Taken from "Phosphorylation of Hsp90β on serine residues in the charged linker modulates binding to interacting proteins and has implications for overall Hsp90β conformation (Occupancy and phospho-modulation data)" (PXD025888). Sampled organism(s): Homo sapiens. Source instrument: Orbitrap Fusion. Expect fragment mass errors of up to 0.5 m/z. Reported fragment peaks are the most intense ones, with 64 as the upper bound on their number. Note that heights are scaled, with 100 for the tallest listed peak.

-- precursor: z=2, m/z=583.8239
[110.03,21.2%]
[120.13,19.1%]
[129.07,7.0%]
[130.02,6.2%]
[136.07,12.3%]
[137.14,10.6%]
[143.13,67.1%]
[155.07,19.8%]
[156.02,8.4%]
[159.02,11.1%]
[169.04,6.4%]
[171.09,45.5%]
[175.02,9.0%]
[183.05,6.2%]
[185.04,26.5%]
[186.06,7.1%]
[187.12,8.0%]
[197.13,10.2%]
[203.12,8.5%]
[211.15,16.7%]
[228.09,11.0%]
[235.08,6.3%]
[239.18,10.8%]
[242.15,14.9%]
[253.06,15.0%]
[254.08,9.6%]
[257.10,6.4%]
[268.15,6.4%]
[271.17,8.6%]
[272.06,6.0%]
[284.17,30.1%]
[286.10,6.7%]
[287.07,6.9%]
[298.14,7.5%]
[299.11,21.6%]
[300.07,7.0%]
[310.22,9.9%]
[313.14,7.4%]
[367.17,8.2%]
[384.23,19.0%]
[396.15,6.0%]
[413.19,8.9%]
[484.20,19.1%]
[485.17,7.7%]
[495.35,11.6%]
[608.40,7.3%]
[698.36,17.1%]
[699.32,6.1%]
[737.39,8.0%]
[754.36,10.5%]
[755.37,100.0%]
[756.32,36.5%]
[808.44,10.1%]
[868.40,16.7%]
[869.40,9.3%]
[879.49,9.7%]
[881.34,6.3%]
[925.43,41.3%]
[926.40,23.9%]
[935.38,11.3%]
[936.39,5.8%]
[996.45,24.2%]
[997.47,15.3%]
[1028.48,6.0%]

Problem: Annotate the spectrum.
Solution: y1 +R(+10) at 185.04, y2 +V at 284.17, y3 +E at 413.19, y4 +A at 484.20, y6 +DV at 698.36, y7 +G at 755.37, y8 +L at 868.40, y9 +G at 925.43, y10 +A at 996.45, b2 +GL at 171.09, b3 +A at 242.15, b4 +G at 299.11, b9 at 754.36, y3-NH3 at 396.15, a2 at 143.13, a4 at 271.17, a5 at 384.23, y4 13C at 485.17, y6 13C at 699.32, y7 13C at 756.32, y8 13C at 869.40, y9 13C at 926.40, y10 13C at 997.47

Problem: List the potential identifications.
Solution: GLAGLGDVAEVR(+10)
Probability: 99%

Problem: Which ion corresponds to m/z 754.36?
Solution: At m/z 754.36 the ion is b9, which denotes the first 9 residues (GLAGLGDVA), charge 1+.

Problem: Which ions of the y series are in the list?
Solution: y1, y2, y3, y4, y6, y7, y8, y9 and y10.